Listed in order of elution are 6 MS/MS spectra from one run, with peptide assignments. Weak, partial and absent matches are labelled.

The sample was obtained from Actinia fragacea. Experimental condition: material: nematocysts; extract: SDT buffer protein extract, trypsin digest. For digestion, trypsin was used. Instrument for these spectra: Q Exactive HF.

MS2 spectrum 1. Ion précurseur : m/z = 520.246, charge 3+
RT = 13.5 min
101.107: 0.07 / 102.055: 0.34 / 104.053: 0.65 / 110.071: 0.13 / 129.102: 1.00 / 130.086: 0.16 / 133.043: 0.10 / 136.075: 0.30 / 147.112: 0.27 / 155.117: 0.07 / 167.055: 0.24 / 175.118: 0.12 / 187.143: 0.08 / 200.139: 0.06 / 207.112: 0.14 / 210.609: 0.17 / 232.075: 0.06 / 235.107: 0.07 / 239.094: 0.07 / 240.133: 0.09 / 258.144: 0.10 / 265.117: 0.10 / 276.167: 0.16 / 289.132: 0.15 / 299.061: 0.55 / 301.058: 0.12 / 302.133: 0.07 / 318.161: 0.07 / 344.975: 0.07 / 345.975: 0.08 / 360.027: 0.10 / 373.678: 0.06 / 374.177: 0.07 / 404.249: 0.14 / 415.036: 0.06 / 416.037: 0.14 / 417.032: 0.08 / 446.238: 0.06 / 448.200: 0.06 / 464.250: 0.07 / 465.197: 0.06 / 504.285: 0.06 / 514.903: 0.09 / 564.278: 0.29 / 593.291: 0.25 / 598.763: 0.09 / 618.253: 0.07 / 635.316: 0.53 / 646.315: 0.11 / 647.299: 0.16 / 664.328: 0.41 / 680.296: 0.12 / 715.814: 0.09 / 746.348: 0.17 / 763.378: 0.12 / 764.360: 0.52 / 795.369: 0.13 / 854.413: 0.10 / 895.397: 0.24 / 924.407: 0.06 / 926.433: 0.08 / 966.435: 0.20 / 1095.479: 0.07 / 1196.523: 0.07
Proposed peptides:
- KAYTEAMEAC(cam)KD(me)K 90%
Identified fragments:
101.107: 0.07 a1 / 102.055: 0.34 immonium E / 104.053: 0.65 immonium M / 110.071: 0.13 n/a / 129.102: 1.00 y1-18 / 130.086: 0.16 y1-17 / 133.043: 0.10 immonium C(cam) / 136.075: 0.30 immonium Y / 147.112: 0.27 y1 / 155.117: 0.07 n/a / 167.055: 0.24 n/a / 175.118: 0.12 n/a / 187.143: 0.08 n/a / 200.139: 0.06 b2 / 207.112: 0.14 int(AY-28) / 210.609: 0.17 n/a / 232.075: 0.06 int(AC(cam)) / 235.107: 0.07 int(AY) / 239.094: 0.07 n/a / 240.133: 0.09 n/a / 258.144: 0.10 y2-18 / 265.117: 0.10 int(YT) / 276.167: 0.16 n/a / 289.132: 0.15 int(C(cam)K) / 299.061: 0.55 n/a / 301.058: 0.12 n/a / 302.133: 0.07 int(TEA) / 318.161: 0.07 y5^2 / 344.975: 0.07 n/a / 345.975: 0.08 n/a / 360.027: 0.10 n/a / 373.678: 0.06 y6-18^2 / 374.177: 0.07 n/a / 404.249: 0.14 y3 / 415.036: 0.06 n/a / 416.037: 0.14 n/a / 417.032: 0.08 n/a / 446.238: 0.06 b4-18 / 448.200: 0.06 y7^2 / 464.250: 0.07 b4 / 465.197: 0.06 int(AYTE) / 504.285: 0.06 n/a / 514.903: 0.09 n/a / 564.278: 0.29 y4 / 593.291: 0.25 b5 / 598.763: 0.09 y10^2 / 618.253: 0.07 n/a / 635.316: 0.53 y5 / 646.315: 0.11 b6-18 / 647.299: 0.16 b6-17 / 664.328: 0.41 b6 / 680.296: 0.12 y11^2 / 715.814: 0.09 y12^2 / 746.348: 0.17 y6-18 / 763.378: 0.12 n/a / 764.360: 0.52 y6 / 795.369: 0.13 b7 / 854.413: 0.10 n/a / 895.397: 0.24 y7 / 924.407: 0.06 b8 / 926.433: 0.08 n/a / 966.435: 0.20 y8 / 1095.479: 0.07 y9 / 1196.523: 0.07 y10

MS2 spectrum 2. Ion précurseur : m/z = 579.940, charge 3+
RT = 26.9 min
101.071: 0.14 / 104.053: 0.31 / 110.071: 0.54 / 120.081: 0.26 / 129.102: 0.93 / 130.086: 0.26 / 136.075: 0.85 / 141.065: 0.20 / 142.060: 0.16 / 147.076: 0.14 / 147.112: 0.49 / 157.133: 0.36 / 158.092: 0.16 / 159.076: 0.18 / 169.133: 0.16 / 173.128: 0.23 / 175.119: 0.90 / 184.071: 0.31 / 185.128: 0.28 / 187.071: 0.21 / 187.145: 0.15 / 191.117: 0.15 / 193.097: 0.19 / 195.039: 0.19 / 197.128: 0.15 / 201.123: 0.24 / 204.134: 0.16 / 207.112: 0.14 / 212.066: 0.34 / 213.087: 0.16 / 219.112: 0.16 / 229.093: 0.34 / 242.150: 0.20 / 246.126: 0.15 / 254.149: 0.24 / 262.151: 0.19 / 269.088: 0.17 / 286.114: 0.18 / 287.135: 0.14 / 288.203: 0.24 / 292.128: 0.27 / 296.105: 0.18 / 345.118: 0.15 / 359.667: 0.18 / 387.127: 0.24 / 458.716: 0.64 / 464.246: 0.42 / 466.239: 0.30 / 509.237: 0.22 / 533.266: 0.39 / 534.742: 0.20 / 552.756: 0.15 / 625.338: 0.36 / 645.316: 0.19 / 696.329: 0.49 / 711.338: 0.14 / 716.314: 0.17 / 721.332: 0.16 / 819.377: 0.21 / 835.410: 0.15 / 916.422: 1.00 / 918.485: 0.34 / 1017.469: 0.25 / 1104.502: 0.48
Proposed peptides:
- NNGYAISTPTHDQYR as its M+1 isotope 99%
Identified fragments:
101.071: 0.14 immonium Q / 104.053: 0.31 n/a / 110.071: 0.54 immonium H / 120.081: 0.26 n/a / 129.102: 0.93 n/a / 130.086: 0.26 n/a / 136.075: 0.85 immonium Y / 141.065: 0.20 n/a / 142.060: 0.16 n/a / 147.076: 0.14 n/a / 147.112: 0.49 n/a / 157.133: 0.36 n/a / 158.092: 0.16 y1-17 / 159.076: 0.18 n/a / 169.133: 0.16 n/a / 173.128: 0.23 n/a / 175.119: 0.90 y1 / 184.071: 0.31 n/a / 185.128: 0.28 n/a / 187.071: 0.21 n/a / 187.145: 0.15 n/a / 191.117: 0.15 n/a / 193.097: 0.19 n/a / 195.039: 0.19 n/a / 197.128: 0.15 n/a / 201.123: 0.24 n/a / 204.134: 0.16 n/a / 207.112: 0.14 n/a / 212.066: 0.34 b2-17 / 213.087: 0.16 n/a / 219.112: 0.16 n/a / 229.093: 0.34 b2 / 242.150: 0.20 n/a / 246.126: 0.15 n/a / 254.149: 0.24 n/a / 262.151: 0.19 n/a / 269.088: 0.17 b3-17 / 286.114: 0.18 b3 / 287.135: 0.14 n/a / 288.203: 0.24 n/a / 292.128: 0.27 int(GYA) / 296.105: 0.18 n/a / 345.118: 0.15 n/a / 359.667: 0.18 y5^2 / 387.127: 0.24 n/a / 458.716: 0.64 y7^2 / 464.246: 0.42 n/a / 466.239: 0.30 y3 / 509.237: 0.22 y8^2 / 533.266: 0.39 n/a / 534.742: 0.20 n/a / 552.756: 0.15 y9^2 / 625.338: 0.36 n/a / 645.316: 0.19 n/a / 696.329: 0.49 n/a / 711.338: 0.14 n/a / 716.314: 0.17 n/a / 721.332: 0.16 n/a / 819.377: 0.21 y6 / 835.410: 0.15 n/a / 916.422: 1.00 y7 / 918.485: 0.34 n/a / 1017.469: 0.25 y8 / 1104.502: 0.48 y9

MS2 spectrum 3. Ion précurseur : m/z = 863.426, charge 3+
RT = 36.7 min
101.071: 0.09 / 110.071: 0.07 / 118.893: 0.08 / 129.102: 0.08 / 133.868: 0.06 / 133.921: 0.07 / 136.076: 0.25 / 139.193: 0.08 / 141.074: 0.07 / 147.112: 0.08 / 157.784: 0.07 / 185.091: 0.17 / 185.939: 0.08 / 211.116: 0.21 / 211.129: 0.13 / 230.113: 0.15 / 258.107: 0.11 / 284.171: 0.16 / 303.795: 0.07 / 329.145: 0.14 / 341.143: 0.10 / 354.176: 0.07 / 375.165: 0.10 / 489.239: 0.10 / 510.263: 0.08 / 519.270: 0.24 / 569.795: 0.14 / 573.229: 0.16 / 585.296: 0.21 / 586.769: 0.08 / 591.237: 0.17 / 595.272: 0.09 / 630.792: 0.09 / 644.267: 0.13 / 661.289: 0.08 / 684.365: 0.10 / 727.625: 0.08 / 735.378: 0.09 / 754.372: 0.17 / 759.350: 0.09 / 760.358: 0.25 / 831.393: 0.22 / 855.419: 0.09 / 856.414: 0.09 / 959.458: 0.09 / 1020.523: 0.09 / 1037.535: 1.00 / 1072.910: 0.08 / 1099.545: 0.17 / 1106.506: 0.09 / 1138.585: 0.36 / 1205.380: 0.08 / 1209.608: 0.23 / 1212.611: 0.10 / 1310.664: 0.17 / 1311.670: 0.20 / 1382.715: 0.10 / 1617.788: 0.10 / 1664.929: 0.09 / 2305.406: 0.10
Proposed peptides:
- QTYNTAVAQETATATPQQVSVDHK 90%
Identified fragments:
101.071: 0.09 a1 / 110.071: 0.07 immonium H / 118.893: 0.08 n/a / 129.102: 0.08 y1-18 / 133.868: 0.06 n/a / 133.921: 0.07 n/a / 136.076: 0.25 immonium Y / 139.193: 0.08 n/a / 141.074: 0.07 n/a / 147.112: 0.08 y1 / 157.784: 0.07 n/a / 185.091: 0.17 n/a / 185.939: 0.08 n/a / 211.116: 0.21 n/a / 211.129: 0.13 n/a / 230.113: 0.15 b2 / 258.107: 0.11 int(QE) / 284.171: 0.16 y2 / 303.795: 0.07 n/a / 329.145: 0.14 int(AQE) / 341.143: 0.10 n/a / 354.176: 0.07 int(PQQ) / 375.165: 0.10 b3-18 / 489.239: 0.10 n/a / 510.263: 0.08 y9-18^2 / 519.270: 0.24 y9^2 / 569.795: 0.14 y10^2 / 573.229: 0.16 n/a / 585.296: 0.21 y5 / 586.769: 0.08 n/a / 591.237: 0.17 b5-17 / 595.272: 0.09 n/a / 630.792: 0.09 n/a / 644.267: 0.13 n/a / 661.289: 0.08 b6-18 / 684.365: 0.10 y6 / 727.625: 0.08 n/a / 735.378: 0.09 n/a / 754.372: 0.17 n/a / 759.350: 0.09 n/a / 760.358: 0.25 b7-18 / 831.393: 0.22 b8-18 / 855.419: 0.09 n/a / 856.414: 0.09 n/a / 959.458: 0.09 b9-18 / 1020.523: 0.09 n/a / 1037.535: 1.00 y9 / 1072.910: 0.08 n/a / 1099.545: 0.17 n/a / 1106.506: 0.09 b10 / 1138.585: 0.36 y10 / 1205.380: 0.08 n/a / 1209.608: 0.23 y11 / 1212.611: 0.10 n/a / 1310.664: 0.17 y12 / 1311.670: 0.20 y12 isotope / 1382.715: 0.10 n/a / 1617.788: 0.10 n/a / 1664.929: 0.09 n/a / 2305.406: 0.10 n/a

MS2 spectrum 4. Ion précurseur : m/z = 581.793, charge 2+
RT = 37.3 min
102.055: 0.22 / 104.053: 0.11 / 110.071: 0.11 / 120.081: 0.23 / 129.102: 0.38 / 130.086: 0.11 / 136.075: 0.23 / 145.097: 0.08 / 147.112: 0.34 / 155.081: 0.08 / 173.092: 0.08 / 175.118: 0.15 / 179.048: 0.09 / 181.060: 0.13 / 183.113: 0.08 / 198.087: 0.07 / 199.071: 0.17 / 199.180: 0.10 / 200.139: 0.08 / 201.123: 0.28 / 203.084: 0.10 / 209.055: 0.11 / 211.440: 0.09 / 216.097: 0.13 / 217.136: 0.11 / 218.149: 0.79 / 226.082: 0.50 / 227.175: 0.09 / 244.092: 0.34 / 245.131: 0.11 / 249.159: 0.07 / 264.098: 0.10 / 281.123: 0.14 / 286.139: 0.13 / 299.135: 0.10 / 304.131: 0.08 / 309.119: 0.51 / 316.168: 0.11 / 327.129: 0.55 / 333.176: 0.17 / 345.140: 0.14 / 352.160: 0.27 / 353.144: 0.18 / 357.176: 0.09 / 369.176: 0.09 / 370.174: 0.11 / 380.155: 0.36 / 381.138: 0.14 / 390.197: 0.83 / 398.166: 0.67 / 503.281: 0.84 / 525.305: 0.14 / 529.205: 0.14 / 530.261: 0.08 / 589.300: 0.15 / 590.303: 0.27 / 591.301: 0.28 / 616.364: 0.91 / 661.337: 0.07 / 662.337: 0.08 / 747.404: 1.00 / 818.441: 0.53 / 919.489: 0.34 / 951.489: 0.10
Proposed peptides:
- ENTAMLLGDAK 99%
Identified fragments:
102.055: 0.22 a1 / 104.053: 0.11 immonium M / 110.071: 0.11 n/a / 120.081: 0.23 n/a / 129.102: 0.38 y1-18 / 130.086: 0.11 y1-17 / 136.075: 0.23 n/a / 145.097: 0.08 int(TA-28) / 147.112: 0.34 y1 / 155.081: 0.08 int(TA-18) / 173.092: 0.08 int(TA) / 175.118: 0.15 n/a / 179.048: 0.09 n/a / 181.060: 0.13 n/a / 183.113: 0.08 n/a / 198.087: 0.07 n/a / 199.071: 0.17 n/a / 199.180: 0.10 int(LL-28) / 200.139: 0.08 y2-18 / 201.123: 0.28 y2-17 / 203.084: 0.10 int(AM) / 209.055: 0.11 n/a / 211.440: 0.09 n/a / 216.097: 0.13 a2 / 217.136: 0.11 int(ML-28) / 218.149: 0.79 y2 / 226.082: 0.50 b2-18 / 227.175: 0.09 int(LL) / 244.092: 0.34 b2 / 245.131: 0.11 int(ML) / 249.159: 0.07 n/a / 264.098: 0.10 n/a / 281.123: 0.14 n/a / 286.139: 0.13 int(LGD) / 299.135: 0.10 n/a / 304.131: 0.08 int(TAM) / 309.119: 0.51 n/a / 316.168: 0.11 int(AML) / 327.129: 0.55 b3-18 / 333.176: 0.17 y3 / 345.140: 0.14 b3 / 352.160: 0.27 n/a / 353.144: 0.18 n/a / 357.176: 0.09 int(LGDA) / 369.176: 0.09 n/a / 370.174: 0.11 n/a / 380.155: 0.36 n/a / 381.138: 0.14 n/a / 390.197: 0.83 y4 / 398.166: 0.67 b4-18 / 503.281: 0.84 y5 / 525.305: 0.14 n/a / 529.205: 0.14 b5-18 / 530.261: 0.08 n/a / 589.300: 0.15 n/a / 590.303: 0.27 n/a / 591.301: 0.28 n/a / 616.364: 0.91 y6 / 661.337: 0.07 n/a / 662.337: 0.08 n/a / 747.404: 1.00 y7 / 818.441: 0.53 y8 / 919.489: 0.34 y9 / 951.489: 0.10 n/a

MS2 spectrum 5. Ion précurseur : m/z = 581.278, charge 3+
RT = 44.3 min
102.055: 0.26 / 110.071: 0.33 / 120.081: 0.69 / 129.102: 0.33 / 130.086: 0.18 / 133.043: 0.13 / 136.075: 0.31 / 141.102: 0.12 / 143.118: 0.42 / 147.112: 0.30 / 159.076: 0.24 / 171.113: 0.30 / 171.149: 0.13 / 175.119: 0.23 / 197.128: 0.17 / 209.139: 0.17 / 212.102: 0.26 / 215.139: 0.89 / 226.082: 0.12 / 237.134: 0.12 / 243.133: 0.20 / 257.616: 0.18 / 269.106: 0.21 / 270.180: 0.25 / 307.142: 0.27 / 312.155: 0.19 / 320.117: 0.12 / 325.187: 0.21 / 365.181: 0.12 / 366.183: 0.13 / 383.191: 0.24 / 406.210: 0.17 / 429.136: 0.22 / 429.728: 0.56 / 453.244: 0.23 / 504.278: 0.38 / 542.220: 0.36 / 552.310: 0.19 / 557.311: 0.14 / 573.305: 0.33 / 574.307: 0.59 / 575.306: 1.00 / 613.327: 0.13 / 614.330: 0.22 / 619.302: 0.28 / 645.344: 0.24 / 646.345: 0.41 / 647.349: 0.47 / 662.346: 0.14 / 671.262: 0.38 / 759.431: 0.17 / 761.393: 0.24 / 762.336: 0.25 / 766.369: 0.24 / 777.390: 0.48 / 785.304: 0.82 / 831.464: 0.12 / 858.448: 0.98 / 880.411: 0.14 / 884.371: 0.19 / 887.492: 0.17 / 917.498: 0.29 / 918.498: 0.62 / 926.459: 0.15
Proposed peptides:
- KMNVSSDVNFDELSR as its M+1 isotope 90%
Identified fragments:
102.055: 0.26 immonium E / 110.071: 0.33 n/a / 120.081: 0.69 immonium F / 129.102: 0.33 n/a / 130.086: 0.18 n/a / 133.043: 0.13 n/a / 136.075: 0.31 n/a / 141.102: 0.12 n/a / 143.118: 0.42 n/a / 147.112: 0.30 n/a / 159.076: 0.24 n/a / 171.113: 0.30 n/a / 171.149: 0.13 n/a / 175.119: 0.23 y1 / 197.128: 0.17 n/a / 209.139: 0.17 n/a / 212.102: 0.26 n/a / 215.139: 0.89 n/a / 226.082: 0.12 n/a / 237.134: 0.12 b4^2 / 243.133: 0.20 n/a / 257.616: 0.18 n/a / 269.106: 0.21 n/a / 270.180: 0.25 n/a / 307.142: 0.27 n/a / 312.155: 0.19 n/a / 320.117: 0.12 n/a / 325.187: 0.21 n/a / 365.181: 0.12 n/a / 366.183: 0.13 n/a / 383.191: 0.24 n/a / 406.210: 0.17 n/a / 429.136: 0.22 n/a / 429.728: 0.56 n/a / 453.244: 0.23 n/a / 504.278: 0.38 y4 / 542.220: 0.36 n/a / 552.310: 0.19 n/a / 557.311: 0.14 n/a / 573.305: 0.33 n/a / 574.307: 0.59 n/a / 575.306: 1.00 n/a / 613.327: 0.13 n/a / 614.330: 0.22 n/a / 619.302: 0.28 y5 / 645.344: 0.24 n/a / 646.345: 0.41 n/a / 647.349: 0.47 n/a / 662.346: 0.14 n/a / 671.262: 0.38 n/a / 759.431: 0.17 n/a / 761.393: 0.24 n/a / 762.336: 0.25 b7 / 766.369: 0.24 y6 / 777.390: 0.48 n/a / 785.304: 0.82 n/a / 831.464: 0.12 n/a / 858.448: 0.98 n/a / 880.411: 0.14 y7 / 884.371: 0.19 n/a / 887.492: 0.17 n/a / 917.498: 0.29 n/a / 918.498: 0.62 n/a / 926.459: 0.15 n/a

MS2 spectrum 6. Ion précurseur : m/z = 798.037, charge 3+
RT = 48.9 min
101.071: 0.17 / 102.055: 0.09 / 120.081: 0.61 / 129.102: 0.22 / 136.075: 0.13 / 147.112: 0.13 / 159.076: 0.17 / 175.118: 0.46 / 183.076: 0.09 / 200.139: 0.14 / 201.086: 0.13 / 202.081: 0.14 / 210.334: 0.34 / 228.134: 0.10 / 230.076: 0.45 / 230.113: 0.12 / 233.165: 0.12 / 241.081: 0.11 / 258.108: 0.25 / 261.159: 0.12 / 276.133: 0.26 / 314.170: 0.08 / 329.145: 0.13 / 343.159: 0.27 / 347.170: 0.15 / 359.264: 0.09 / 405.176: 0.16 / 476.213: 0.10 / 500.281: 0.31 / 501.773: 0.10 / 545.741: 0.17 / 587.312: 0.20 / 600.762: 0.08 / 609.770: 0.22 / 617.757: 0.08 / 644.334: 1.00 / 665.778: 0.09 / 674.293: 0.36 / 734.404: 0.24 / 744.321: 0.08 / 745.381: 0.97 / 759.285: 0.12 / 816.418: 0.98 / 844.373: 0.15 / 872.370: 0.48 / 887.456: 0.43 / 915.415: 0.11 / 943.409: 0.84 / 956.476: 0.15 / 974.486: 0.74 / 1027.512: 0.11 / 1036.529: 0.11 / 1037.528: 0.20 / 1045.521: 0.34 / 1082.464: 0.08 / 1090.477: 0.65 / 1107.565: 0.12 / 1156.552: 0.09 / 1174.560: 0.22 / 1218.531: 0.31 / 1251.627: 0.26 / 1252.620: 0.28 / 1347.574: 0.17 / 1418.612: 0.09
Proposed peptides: unassigned